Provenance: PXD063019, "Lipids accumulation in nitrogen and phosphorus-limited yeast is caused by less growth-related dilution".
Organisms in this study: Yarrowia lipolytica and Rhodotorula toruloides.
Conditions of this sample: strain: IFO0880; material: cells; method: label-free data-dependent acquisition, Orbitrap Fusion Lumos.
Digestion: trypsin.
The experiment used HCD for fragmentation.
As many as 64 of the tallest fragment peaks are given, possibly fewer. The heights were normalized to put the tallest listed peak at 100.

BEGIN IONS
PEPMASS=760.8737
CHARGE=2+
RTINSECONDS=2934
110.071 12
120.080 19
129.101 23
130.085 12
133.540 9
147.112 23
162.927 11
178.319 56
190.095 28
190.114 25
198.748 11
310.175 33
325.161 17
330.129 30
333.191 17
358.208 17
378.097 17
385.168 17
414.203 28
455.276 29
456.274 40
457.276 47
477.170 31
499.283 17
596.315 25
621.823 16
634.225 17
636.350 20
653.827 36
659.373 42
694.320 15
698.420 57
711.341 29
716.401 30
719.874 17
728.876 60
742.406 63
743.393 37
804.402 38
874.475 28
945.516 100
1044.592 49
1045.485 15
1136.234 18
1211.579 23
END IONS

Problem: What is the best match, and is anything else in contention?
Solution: VDDM(ox)VASNHLLYK
Reliability: almost certain, 99%

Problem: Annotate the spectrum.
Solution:
| m/z | ion |
|---|---|
| 945.516 | y8 |
| 728.876 | precursor-CH4SO++ |
| 1044.592 | y9 |
| 653.827 | y11++ |
| 310.175 | y2 |
| 477.170 | b4 |
| 330.129 | b3 |
| 711.341 | y12++ |
| 874.475 | y7 |
| 596.315 | y10++ |
| 129.101 | y1-H2O |
| 1211.579 | b11 |
| 147.112 | y1 |
| 378.097 | internal-DDM(ox) |
| 130.085 | y1-NH3 |
| 110.071 | Imm-H |

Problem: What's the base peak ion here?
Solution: The signal at m/z 945.516 is annotated y8: the last 8 residues (ASNHLLYK), charge 1+.

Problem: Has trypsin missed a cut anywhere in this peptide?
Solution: The peptide contains none.